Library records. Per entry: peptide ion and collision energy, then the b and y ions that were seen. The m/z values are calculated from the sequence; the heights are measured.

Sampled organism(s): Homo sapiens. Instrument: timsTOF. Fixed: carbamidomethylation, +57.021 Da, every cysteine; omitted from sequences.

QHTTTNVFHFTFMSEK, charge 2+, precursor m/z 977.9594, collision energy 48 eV
266.125   0.76 b2 | 363.187   0.49 y3 |
494.228   1.00 y4 | 641.296   0.14 y5 |
683.311   0.65 b6 | 742.344   0.69 y6 |
782.379   0.52 b7 | 889.412   0.33 y7 |
1026.471   0.41 y8 | 1173.540   0.63 y9 |
1592.731   0.33 b13

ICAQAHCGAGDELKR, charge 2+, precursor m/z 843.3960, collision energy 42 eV
345.159   0.08 b3 | 416.298   0.34 y3 |
544.255   0.26 b5 | 681.314   0.67 b6 |
717.389   1.00 y6 | 788.426   0.25 y7 |
1005.478   0.25 y9 | 1142.537   0.17 y10 |
1213.574   0.24 y11

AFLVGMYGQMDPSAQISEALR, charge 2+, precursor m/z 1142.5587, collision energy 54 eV
332.197   0.23 b3 | 488.287   1.00 b5 |
887.495   0.71 y8 | 967.471   0.47 b9 |
1071.579   0.25 y10 | 1186.606   0.82 y11

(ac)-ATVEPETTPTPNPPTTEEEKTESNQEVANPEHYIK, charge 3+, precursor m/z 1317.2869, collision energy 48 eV
215.103   0.48 b2 | 314.171   0.76 b3 |
443.214   0.61 b4 | 560.319   0.45 y4 |
669.309   0.42 b6 | 770.357   0.66 b7 |
786.414   0.32 y6 | 871.404   0.45 b8 |
879.918   0.85 y15 2+ | 900.457   0.40 y7 |
971.495   0.32 y8 | 1008.487   0.96 y17 2+ |
1070.563   0.50 y9 | 1073.008   0.48 y18 2+ |
1137.530   1.00 y19 2+ | 1238.577   0.46 y21 2+ |
1280.600   0.93 b12 | 1327.664   0.41 y11 |
1335.630   0.32 y23 2+ | 1441.178   0.29 y25 2+ |
1540.228   0.49 y27 2+ | 1590.752   0.53 y28 2+

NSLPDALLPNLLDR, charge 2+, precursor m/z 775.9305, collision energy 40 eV
315.166   0.91 b3 | 403.230   0.34 y3 |
516.314   0.57 y4 | 598.283   0.42 b6 |
630.357   0.16 y5 | 711.367   0.06 b7 |
727.410   1.00 y6 | 824.451   0.26 b8 |
840.494   0.60 y7 | 953.578   0.42 y8 |
1024.615   0.47 y9 | 1139.642   0.31 y10 |
1148.631   0.43 b11 | 1236.695   0.29 y11 |
1349.779   0.30 y12